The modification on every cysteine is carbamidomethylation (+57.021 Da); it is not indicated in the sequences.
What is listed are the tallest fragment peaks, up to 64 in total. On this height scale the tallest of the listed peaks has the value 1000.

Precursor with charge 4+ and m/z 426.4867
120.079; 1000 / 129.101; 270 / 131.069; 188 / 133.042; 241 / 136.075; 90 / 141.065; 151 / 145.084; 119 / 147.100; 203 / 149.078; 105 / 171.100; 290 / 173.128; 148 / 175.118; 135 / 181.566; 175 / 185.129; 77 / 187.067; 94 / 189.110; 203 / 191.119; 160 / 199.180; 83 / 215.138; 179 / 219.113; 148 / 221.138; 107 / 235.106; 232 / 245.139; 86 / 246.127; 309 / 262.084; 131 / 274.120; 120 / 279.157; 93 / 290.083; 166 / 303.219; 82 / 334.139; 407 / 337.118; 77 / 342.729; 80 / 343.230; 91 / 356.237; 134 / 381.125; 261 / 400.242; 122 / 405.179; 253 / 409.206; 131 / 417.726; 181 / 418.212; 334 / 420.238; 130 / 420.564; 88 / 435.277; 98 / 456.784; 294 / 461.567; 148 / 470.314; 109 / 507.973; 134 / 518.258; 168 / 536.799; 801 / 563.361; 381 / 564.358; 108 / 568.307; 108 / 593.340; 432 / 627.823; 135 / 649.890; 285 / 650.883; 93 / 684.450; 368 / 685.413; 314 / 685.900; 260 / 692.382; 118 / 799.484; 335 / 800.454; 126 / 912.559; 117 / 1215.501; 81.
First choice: ADFALLCLDGKRKPV
Match probability: 99%
Not ruled out: none in contention
PTMs: only the fixed ones
Elemental formula: C76H127N21O21S
Monoisotopic mass: 1701.9236 Da
Mass error: -3.5 ppm
Matched intensity: 47%
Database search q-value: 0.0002
Species: Homo sapiens
Precursor neutral mass: 1701.918 Da
Ions assigned: immonium F = 120.079; immonium C(cam) = 133.042; int AL = 185.129; int FA-CO = 191.119; y(2) = 215.138; int FA = 219.113; int LC-CO = 246.127; int LC = 274.120; b(3) = 334.139; y(6)^2 = 342.729; y(3) = 343.230; y(7)^2 = 400.242; b(4) = 405.179; y(8)^2 = 456.784; b(5) = 518.258; y(9)^2 = 536.799; y(10)^2 = 593.340; y(11)^2 = 649.890; y(6) = 684.450; y(7) = 799.484; y(8) = 912.559

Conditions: In terms of species, the sample is from Homo sapiens. Sample conditions: material: tear fluid; extract: endogenous peptides (10 kDa filtrate). No digest: the peptides were measured without adding a protease. The mass spectrometer used was Orbitrap Eclipse, with HCD as the fragmentation method.